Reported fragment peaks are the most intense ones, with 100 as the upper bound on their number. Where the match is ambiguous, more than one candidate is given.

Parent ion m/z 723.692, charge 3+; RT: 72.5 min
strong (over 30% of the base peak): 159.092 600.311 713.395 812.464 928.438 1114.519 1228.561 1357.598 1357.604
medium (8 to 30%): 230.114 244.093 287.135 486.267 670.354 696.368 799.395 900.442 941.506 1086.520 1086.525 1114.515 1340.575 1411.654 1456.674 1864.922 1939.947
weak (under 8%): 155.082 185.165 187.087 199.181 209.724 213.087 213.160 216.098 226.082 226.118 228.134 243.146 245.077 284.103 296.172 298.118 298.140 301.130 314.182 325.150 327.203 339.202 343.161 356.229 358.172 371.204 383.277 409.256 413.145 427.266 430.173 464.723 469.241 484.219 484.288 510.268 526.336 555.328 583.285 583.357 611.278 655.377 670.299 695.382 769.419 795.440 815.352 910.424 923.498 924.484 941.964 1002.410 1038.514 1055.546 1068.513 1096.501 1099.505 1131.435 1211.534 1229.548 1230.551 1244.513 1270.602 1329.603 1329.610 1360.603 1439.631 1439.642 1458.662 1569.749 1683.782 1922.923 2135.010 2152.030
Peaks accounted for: 230.114 y2; 287.135 y3; 358.172 y4; 486.267 y5; 600.311 y6; 713.395 y7; 812.464 y8; 941.506 y9; 1055.546 y10; 383.277 b3; 555.328 b5; 670.354 b6; 799.395 b7; 928.438 b8; 464.723 b8^2; 1114.515 b9; 1228.561 b10; 1357.604 b11; 1456.674 b12; 1569.749 b13; 941.964 b16^2; 1939.947 b17; 213.087 y2-17; 469.241 y5-17; 583.285 y6-17; 696.368 y7-17; 795.440 y8-17; 923.498 y9-18; 924.484 y9-17; 1038.514 y10-17; 910.424 b8-18; 1096.501 b9-18; 1211.534 b10-17; 1340.575 b11-17; 670.299 b11-18^2; 1439.642 b12-17; 1864.922 b16-18; 1922.923 b17-17; 199.181 a2; 900.442 a8; 1086.525 a9; 1329.610 a11; 155.082 internal-GP; 185.165 internal-VL-28; 213.160 internal-VL; 216.098 internal-NE-28; 226.082 internal-NE-18; 226.118 internal-AGP; 228.134 internal-LN; 243.146 internal-NK; 244.093 internal-NE; 245.077 internal-DE; 301.130 internal-WN; 314.182 internal-NKA; 325.150 internal-NEV-18; 327.203 internal-VLN; 343.161 internal-NEV; 356.229 internal-LNK; 371.204 internal-NKAG; 427.266 internal-LNKA; 430.173 internal-EWN; 159.092 immonium W
Leading candidate: IIRGDDEEWNEVLNKAGPN (very strong, 99%)
Mods: none; Formula: C93H145N27O33; Bonds covered: 14 of 18; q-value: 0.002; Protein match: RNA cytidine acetyltransferase (NAT10, Q9H0A0); Location: 964-982; Observed mass: 2168.054 Da; Order taken from the database: I1-R3, G4-D5, P18-N19

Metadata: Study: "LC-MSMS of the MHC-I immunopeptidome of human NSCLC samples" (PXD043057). Material from Homo sapiens was analysed. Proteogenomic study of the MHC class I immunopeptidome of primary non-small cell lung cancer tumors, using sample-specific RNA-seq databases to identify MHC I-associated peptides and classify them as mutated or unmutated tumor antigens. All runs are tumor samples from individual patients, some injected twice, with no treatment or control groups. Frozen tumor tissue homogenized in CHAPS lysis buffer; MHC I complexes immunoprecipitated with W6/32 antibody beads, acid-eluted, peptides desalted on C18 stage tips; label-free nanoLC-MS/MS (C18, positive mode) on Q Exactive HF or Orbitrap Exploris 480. Conditions of this sample: material: lung tumor tissue; clinical group: non-small cell lung carcinoma; extract: MHC class I immunoprecipitation (W6/32), eluted peptides. No protease digestion was performed before the peptides were measured.